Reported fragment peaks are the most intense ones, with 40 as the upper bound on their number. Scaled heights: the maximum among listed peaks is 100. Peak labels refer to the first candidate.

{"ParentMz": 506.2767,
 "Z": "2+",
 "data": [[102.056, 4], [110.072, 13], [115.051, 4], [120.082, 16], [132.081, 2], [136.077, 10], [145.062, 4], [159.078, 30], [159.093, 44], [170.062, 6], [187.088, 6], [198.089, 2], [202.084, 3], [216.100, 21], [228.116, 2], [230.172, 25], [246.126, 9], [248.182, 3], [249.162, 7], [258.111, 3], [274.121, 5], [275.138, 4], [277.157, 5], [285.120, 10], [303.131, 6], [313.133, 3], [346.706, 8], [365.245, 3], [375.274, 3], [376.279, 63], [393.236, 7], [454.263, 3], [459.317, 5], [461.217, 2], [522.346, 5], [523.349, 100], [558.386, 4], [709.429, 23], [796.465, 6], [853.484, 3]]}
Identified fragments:
ion	m/z
y1 +K(tmt)	376.279
y2 +F	523.349
y3 +W	709.429
y4 +S	796.465
y5 +G	853.484
b2 +TG	159.078
b3 +G	216.100
b4 +S	303.131
b3-H2O	198.089
b4-H2O	285.120
a4	275.138
int GG	115.051
int GS	145.062
int GGS	202.084
int SW-CO	246.126
int SW	274.121
Imm-F	120.082
Imm-W	159.093
tag ion	230.172
Leading candidate: TGGSWFK(tmt)
Confidence in the match: near certain, 98%
PTMs: a TMT 6/10/11-plex tag on K7 | Molecular formula: C45[13C]4H71N10[15N]O12 | Theoretical neutral mass: 1010.5388 Da | Cleavages seen: 5 of 6 | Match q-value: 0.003 | Taxon: Mus musculus | Neutral mass: 1010.539 Da

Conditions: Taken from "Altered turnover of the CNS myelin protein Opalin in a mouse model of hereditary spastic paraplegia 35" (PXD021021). The sample was sourced from Mus musculus. Recorded for this sample: material: brain myelin; mixed conditions: wild type and FA2H knockout at 6, 13 and 17 months. Proteins were subjected to digestion with trypsin. Acquisition instrument: LTQ Orbitrap Velos. Where isotope peaks gave a fragment's charge, it was converted to its singly charged m/z.